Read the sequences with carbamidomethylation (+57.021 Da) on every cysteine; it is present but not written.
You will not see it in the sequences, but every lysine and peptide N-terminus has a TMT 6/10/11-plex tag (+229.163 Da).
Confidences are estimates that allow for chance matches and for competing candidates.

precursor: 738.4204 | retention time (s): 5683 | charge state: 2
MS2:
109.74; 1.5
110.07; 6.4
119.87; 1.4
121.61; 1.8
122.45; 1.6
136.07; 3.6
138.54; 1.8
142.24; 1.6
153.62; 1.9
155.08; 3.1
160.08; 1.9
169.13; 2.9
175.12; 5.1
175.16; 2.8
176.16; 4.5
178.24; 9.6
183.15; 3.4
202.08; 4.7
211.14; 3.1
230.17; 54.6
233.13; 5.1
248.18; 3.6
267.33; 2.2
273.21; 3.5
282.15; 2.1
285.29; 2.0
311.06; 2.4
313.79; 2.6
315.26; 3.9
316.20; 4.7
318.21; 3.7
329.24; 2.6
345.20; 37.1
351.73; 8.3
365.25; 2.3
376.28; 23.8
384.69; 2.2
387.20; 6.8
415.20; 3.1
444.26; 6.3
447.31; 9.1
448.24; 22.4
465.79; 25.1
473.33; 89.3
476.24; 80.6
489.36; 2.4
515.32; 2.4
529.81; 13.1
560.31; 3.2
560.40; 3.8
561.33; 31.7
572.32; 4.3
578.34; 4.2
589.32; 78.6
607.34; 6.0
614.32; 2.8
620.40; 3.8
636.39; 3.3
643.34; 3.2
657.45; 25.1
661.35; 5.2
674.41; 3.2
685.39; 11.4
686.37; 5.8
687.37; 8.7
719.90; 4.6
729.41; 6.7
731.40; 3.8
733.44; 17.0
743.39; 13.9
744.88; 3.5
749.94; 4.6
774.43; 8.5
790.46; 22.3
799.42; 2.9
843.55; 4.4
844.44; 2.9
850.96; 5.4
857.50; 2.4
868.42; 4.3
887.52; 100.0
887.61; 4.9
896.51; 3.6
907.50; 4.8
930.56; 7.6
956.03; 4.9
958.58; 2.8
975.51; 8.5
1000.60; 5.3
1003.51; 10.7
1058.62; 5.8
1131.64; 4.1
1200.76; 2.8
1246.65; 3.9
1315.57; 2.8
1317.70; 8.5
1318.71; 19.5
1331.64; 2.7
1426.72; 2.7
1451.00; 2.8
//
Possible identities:
* DMLPGPYPK [0.99]
Elemental formula: C63[13C]8H112N12[15N]2O17S
Calculated monoisotopic mass: 1474.8260 Da
Precursor mass error: +0.2 ppm
Intensity explained: 63%
Cleavages seen: 8 of 8
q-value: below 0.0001
From protein: Complex I-ASHI (NMRK1, A0ABI7YWV1)
Taxon: Felis catus
Fragment ions:
376.28  y1
473.33  y2
636.39  y3
733.44  y4
790.46  y5
887.52  y6
444.26  y6++
1000.60  y7
1131.64  y8
345.20  b1
476.24  b2
589.32  b3
686.37  b4
743.39  b5
1003.51  b7
448.24  a2
561.33  a3
975.51  a7
729.41  precursor-H2O++
155.08  PG internal
183.15  LP-CO internal
211.14  LP internal
415.20  PGPY internal
136.07  imm. Y
230.17  whole tag

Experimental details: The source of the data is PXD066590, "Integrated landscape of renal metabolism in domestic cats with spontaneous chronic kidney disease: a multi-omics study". Sample origin: Felis catus. Experimental condition: material: kidney cortex. The enzyme used for digestion was trypsin. The instrument was Orbitrap Fusion Lumos.